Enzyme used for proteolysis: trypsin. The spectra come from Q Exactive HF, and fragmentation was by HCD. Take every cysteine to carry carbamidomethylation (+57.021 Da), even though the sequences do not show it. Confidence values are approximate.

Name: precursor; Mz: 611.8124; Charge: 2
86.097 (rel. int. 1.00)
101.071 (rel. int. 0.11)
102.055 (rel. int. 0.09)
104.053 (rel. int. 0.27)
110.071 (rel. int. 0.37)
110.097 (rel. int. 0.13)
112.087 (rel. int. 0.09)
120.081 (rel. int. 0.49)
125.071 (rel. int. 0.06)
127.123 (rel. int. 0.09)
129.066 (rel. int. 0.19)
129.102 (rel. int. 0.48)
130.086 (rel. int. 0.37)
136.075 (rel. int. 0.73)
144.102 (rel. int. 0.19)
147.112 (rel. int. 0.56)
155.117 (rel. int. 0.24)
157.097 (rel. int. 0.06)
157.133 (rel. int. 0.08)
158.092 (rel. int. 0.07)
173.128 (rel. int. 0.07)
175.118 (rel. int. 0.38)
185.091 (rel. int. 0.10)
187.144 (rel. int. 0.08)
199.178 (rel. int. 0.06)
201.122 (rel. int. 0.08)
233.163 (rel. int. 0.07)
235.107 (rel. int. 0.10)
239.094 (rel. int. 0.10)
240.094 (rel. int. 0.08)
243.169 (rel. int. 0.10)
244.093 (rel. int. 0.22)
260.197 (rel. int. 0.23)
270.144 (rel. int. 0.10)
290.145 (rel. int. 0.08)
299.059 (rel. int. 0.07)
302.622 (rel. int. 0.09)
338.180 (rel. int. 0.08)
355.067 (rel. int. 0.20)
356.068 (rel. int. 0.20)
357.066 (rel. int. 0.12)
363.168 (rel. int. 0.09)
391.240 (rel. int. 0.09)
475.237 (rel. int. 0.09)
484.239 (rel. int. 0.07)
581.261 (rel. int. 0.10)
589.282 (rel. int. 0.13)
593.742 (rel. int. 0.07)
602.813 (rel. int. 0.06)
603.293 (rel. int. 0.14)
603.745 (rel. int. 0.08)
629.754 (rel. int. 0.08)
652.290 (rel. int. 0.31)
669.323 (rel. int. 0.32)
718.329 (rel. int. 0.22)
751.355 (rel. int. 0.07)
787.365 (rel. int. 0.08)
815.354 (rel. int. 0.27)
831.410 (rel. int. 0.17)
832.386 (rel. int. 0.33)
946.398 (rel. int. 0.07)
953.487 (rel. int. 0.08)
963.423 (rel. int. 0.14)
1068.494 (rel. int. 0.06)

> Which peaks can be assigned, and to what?
147.112 y1+ +K; 260.197 y2+ +I; 391.240 y3+ +M; 953.487 y8+; 1068.494 y9+ +D; 155.117 b1+ +(+26.02)-K; 270.144 b2+ +D; 484.239 b4+ +VD; 669.323 b6+ +NA; 832.386 b7+ +Y; 963.423 b8+ +M; 129.102 y1-H2O+; 130.086 y1-NH3+; 243.169 y2-NH3+; 581.261 b5-NH3+; 652.290 b6-NH3+; 815.354 b7-NH3+; 946.398 b8-NH3+; 127.123 a1+; 602.813 parent-H2O++; 603.293 parent-NH3++; 235.107 int. AY; 86.097 L/I immonium; 104.053 M immonium; 136.075 Y immonium

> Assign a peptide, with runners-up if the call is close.
(+26.02)-KDVDNAYMIK 0.90

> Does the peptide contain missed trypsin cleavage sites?
The enzyme failed to cut after K1, giving a count of 1.

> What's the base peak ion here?
m/z 86.097 is L/I immonium: the immonium ion of leucine or isoleucine.

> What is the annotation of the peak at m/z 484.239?
That's b4+ at m/z 484.239, in other words the first 4 residues (KDVD), charge 1+.

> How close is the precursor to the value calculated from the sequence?
The m/z should be 611.8105 in theory, so the error is +3.2 ppm.